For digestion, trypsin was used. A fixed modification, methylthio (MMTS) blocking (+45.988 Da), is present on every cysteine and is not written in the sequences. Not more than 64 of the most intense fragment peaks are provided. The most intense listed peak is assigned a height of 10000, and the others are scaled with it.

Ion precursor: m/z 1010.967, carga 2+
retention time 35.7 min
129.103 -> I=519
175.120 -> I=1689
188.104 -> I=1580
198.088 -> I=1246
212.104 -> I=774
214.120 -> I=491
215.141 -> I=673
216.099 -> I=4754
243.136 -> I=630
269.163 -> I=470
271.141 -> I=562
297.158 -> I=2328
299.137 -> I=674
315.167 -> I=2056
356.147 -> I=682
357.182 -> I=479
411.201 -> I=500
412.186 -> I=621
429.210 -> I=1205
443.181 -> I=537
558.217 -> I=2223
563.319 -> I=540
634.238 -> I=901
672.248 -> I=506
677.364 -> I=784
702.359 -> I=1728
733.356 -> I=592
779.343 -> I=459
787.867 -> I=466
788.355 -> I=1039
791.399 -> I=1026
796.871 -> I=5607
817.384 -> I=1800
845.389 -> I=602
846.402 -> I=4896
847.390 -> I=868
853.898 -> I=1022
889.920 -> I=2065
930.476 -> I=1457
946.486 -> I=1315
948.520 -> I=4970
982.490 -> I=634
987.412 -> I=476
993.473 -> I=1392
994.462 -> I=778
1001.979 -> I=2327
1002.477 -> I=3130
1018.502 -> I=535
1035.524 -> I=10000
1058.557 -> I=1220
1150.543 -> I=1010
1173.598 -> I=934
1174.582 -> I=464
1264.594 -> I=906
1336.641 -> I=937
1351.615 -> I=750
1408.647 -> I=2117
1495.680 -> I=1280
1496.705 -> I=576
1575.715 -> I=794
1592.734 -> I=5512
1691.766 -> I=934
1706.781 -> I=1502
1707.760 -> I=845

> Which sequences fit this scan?
NTVNPSGSNDPFNNSTSLR
Probability correct: 0.99

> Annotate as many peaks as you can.
175.12 [y1]; 188.10 [a2]; 198.09 [b2-18]; 212.10 [NP internal]; 214.12 [VN internal]; 216.10 [b2]; 297.16 [b3-18]; 299.14 [NPS internal]; 315.17 [b3]; 411.20 [b4-18]; 412.19 [b4-17]; 429.21 [b4]; 558.22 [PSGSND internal]; 563.32 [y5]; 677.36 [y6]; 787.87 [y15-18^2]; 788.36 [y15-17^2]; 791.40 [y7]; 796.87 [y15^2]; 845.39 [y16-17^2]; 853.90 [y16^2]; 1018.50 [y9-17]; 1035.52 [y9]; 1150.54 [y10]; 1264.59 [y11]; 1351.62 [y12]; 1408.65 [y13]; 1495.68 [y14]; 1575.72 [y15-17]; 1592.73 [y15]; 1706.78 [y16]

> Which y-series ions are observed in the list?
y1, y5, y6, y7, y9, y10, y11, y12, y13, y14, y15 and y16.